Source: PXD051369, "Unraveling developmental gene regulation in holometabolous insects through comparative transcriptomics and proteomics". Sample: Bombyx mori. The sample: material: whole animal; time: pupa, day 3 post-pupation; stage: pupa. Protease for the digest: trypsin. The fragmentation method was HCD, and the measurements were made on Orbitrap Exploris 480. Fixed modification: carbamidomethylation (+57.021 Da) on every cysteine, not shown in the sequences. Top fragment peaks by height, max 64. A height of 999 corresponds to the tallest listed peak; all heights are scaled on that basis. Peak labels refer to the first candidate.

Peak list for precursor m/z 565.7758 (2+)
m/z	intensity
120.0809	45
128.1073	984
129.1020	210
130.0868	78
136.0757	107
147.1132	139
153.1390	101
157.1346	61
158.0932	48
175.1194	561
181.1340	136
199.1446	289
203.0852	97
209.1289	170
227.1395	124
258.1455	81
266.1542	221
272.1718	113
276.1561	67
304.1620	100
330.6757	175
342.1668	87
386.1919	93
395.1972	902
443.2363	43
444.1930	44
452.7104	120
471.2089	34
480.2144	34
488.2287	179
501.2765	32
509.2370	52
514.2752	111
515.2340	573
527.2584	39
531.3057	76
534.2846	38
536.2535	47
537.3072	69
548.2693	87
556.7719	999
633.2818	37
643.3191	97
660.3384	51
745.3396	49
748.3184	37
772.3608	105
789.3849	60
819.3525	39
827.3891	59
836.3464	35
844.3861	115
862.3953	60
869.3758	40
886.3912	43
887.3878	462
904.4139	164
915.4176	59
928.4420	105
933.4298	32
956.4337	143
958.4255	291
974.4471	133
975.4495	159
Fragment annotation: 175.12 [y1 +R], 304.16 [y2 +E], 531.31 [y4 +AR], 266.15 [y4++], 660.34 [y5 +E], 330.68 [y5++], 789.38 [y6 +E], 395.20 [y6++], 904.41 [y7 +D], 452.71 [y7++], 975.45 [y8 +A], 488.23 [y8++], 227.14 [b2 +(+42.01)-LA], 342.17 [b3 +D], 471.21 [b4 +E], 827.39 [b7 +EAR], 956.43 [b8 +E], 158.09 [y1-NH3], 443.24 [y3-NH3], 514.28 [y4-NH3], 643.32 [y5-NH3], 772.36 [y6-NH3], 386.19 [y6-H2O++], 887.39 [y7-NH3], 444.19 [y7-NH3++], 958.43 [y8-NH3], 209.13 [b2-H2O], 128.11 [a1], 199.14 [a2], 928.44 [a8], 556.77 [precursor-H2O++]
Hits: {"(+42.01)-LADEEARER": "80%"}